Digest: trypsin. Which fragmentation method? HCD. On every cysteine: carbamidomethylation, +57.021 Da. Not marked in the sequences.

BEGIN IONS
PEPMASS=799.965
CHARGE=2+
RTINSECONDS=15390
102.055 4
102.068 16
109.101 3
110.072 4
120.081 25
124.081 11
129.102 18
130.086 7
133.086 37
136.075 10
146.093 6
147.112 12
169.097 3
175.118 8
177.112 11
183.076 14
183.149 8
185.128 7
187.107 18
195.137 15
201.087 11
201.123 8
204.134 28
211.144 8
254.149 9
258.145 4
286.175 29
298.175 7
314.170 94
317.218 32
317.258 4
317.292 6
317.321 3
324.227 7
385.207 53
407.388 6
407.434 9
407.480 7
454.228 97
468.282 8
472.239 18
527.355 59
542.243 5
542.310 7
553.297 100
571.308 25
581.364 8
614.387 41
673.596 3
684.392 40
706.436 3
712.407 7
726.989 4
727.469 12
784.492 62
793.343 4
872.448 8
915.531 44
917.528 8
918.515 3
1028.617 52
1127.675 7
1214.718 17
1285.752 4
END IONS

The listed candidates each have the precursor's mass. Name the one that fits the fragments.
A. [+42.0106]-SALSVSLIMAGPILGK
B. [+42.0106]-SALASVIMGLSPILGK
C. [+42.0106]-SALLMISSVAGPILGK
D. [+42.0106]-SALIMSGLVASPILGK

[+42.0106]-SALASVIMGLSPILGK, listed as B. The number of matched b and y ions is 7 for A, 19 for B, 7 for C and 9 for D.

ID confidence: firm, 99%
Fragment matches:
147.112	y1
204.134	y2
317.218	y3
527.355	y5
614.387	y6
727.469	y7
784.492	y8
915.531	y9
1028.617	y10
1127.675	y11
1214.718	y12
1285.752	y13
201.087	b2
314.170	b3
385.207	b4
472.239	b5
571.308	b6
684.392	b7
872.448	b9
129.102	y1-H2O
130.086	y1-NH3
187.107	y2-NH3
183.076	b2-H2O
454.228	b5-H2O
553.297	b6-H2O
102.055	a1
286.175	a3
183.149	internal-PI-CO
185.128	internal-AL
201.123	internal-LS
211.144	internal-PI
258.145	internal-ASV
298.175	internal-LSP
324.227	internal-PIL